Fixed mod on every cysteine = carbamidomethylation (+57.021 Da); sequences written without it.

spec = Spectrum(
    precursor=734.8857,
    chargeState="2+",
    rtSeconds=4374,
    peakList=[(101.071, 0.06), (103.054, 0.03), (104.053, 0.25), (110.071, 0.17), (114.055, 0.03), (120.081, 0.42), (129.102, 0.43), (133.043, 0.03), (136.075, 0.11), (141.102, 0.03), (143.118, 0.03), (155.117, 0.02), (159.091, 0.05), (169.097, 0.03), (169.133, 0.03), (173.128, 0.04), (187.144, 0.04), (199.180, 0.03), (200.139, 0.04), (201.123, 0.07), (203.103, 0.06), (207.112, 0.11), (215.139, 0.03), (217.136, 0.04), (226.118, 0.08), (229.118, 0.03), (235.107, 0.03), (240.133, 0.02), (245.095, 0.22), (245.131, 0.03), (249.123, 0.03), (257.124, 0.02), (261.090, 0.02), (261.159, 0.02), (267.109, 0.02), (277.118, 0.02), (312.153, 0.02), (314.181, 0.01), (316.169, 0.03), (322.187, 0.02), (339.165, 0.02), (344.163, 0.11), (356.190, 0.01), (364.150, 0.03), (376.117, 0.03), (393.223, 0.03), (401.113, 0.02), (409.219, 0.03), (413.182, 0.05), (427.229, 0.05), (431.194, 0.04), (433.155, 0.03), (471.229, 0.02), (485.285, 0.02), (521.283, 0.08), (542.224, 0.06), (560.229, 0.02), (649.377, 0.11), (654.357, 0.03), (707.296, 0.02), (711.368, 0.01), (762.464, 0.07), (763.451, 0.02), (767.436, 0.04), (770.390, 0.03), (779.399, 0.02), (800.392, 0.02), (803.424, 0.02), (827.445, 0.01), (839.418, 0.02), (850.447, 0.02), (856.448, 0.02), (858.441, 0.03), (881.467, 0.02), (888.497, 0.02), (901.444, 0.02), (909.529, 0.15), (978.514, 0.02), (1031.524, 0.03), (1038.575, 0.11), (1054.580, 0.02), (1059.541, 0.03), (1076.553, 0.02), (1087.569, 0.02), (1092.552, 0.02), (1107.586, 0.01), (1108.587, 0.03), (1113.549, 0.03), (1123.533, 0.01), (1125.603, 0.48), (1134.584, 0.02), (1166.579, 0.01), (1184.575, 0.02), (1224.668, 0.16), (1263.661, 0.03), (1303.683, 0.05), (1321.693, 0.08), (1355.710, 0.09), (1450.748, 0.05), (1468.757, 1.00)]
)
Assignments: [(322.187, "y2 +RF"), (393.223, "y3 +A"), (521.283, "y4 +Q"), (649.377, "y5 +K"), (762.464, "y6 +L"), (909.529, "y7 +F"), (1038.575, "y8 +E"), (1125.603, "y9 +S"), (1224.668, "y10 +V"), (1355.710, "y11 +M"), (114.055, "b1 +(ac)-A"), (245.095, "b2 +M"), (344.163, "b3 +V"), (431.194, "b4 +S"), (1076.553, "b9"), (1303.683, "b11 +AR"), (1107.586, "y9-H2O"), (1108.587, "y9-NH3"), (413.182, "b4-H2O"), (542.224, "b5-H2O"), (316.169, "a3"), (1468.757, "precursor"), (249.123, "int EF-CO"), (261.159, "int FL"), (277.118, "int EF"), (364.150, "int SEF"), (101.071, "imm Q"), (104.053, "imm M"), (120.081, "imm F")]
Peptide matches: {"(ac)-AMVSEFLKQARF": "99%"}
Explained intensity: 58% | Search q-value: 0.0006 | Protein's organism: Mus musculus | Residues whose order the peaks leave open: none

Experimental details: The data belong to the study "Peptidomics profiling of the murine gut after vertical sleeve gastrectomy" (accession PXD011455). The sample derives from Mus musculus. Sample conditions: extract: 80% acetonitrile supernatant, HLB solid phase extraction, reduced and alkylated peptides. Which protease was used? None; the peptides were measured undigested. Run on Q Exactive.